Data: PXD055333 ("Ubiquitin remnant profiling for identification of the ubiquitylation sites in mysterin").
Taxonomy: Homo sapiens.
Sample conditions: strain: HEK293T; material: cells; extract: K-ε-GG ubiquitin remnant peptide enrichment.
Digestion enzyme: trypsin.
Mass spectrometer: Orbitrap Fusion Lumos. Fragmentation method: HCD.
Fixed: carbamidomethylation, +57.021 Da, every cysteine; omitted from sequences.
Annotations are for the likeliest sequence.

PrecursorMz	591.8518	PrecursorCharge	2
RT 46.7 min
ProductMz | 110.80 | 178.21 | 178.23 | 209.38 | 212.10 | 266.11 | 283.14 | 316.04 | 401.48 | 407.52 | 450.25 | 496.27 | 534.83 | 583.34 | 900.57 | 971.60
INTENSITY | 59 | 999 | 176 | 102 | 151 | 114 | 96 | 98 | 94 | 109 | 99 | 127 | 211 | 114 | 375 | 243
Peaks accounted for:
900.57: y7
971.60: y8
534.83: y9++
212.10: b2
266.11: b3-NH3
583.34: parent-NH3++
283.14: b3
Proposed peptide: NPASLK(gg)IVAR (prob. 90%)
Mass error: +0.8 ppm
Intensity explained: 41%
Cleavages seen: 3 of 9
Protein match: Ephrin type-B receptor 4 (EPHB4, P54760)
Position in protein: 880-889
Species: Homo sapiens
Order taken from the database: S4-R10